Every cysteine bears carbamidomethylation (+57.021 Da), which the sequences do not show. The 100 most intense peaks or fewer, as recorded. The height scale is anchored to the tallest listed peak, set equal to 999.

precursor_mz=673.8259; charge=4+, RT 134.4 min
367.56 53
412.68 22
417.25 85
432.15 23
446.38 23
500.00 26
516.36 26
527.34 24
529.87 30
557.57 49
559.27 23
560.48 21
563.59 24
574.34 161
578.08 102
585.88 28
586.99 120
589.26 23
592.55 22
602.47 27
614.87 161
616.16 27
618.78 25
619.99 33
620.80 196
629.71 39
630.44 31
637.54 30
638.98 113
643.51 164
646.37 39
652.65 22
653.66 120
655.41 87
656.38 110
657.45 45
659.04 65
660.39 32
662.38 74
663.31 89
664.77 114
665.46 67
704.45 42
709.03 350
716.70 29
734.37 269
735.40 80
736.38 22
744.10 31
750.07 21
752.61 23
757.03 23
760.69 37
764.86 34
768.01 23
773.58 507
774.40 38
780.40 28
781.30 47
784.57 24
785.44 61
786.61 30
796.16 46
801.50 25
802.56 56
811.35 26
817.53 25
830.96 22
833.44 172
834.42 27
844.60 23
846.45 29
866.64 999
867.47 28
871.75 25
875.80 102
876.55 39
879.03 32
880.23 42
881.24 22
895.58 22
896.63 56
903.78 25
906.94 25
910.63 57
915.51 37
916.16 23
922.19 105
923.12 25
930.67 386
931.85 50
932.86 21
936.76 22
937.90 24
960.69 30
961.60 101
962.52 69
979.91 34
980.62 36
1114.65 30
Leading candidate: HFAGSYAVQWEMINYALNHGIDR (0.99)
PTMs: none
Monoisotopic mass: 2691.2652 Da
Precursor mass error: +3.4 ppm
Explained intensity: 55%
Peak identities: b8^2 = 417.25; b10^2 = 574.34; y14^3 or y10-H2O^2 = 578.08; y10^2 = 586.99; y15^3 = 620.80; b11^2 = 638.98; y11^2 = 643.51; b6 = 663.31; y12^2 = 709.03; b7 = 734.37; b7 13C = 735.40; y13^2 = 773.58; b8 = 833.44; b8 13C = 834.42; y14^2 = 866.64; y8 = 895.58; y15^2 = 930.67; b9 = 961.60; b9 13C = 962.52

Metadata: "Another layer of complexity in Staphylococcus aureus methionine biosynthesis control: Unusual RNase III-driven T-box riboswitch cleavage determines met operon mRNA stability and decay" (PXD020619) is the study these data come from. Sample origin: Staphylococcus aureus subsp. aureus str. Newman. The enzyme used for digestion was trypsin. The spectra were recorded with CID fragmentation. The fragment scans are low resolution (about ±0.5 m/z).